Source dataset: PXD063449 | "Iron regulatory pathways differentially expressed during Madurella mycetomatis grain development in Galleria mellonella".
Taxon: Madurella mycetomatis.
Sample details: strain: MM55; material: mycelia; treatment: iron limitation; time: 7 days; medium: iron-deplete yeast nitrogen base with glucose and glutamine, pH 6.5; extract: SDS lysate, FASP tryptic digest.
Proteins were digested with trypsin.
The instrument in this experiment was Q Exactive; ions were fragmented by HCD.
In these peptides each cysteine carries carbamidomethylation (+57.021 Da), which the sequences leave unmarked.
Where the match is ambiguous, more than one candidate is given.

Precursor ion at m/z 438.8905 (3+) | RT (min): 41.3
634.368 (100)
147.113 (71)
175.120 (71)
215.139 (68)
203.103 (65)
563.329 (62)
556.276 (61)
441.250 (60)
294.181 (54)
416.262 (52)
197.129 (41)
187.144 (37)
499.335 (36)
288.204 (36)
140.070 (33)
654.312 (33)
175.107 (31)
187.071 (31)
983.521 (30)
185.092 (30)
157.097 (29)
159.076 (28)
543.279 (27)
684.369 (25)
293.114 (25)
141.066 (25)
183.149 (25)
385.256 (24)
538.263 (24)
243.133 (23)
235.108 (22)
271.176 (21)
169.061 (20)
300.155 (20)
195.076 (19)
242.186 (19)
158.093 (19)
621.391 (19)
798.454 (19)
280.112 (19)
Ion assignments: y1 +K 147.113, y2 +F 294.181, y3 +F 441.250, y4 +D 556.276, y5 +K 684.369, y8 +GEL 983.521, b2 +TT 203.103, y4-H2O 538.263, b2-H2O 185.092, a2 175.107, int GEL 300.155
Suggested sequence: TTEGELKDFFK
Certainty: 99%
Precursor error: -0.5 ppm
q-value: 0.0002
Species: Madurella mycetomatis
Observed mass: 1313.650 Da
Specificity: one end was not made by the enzyme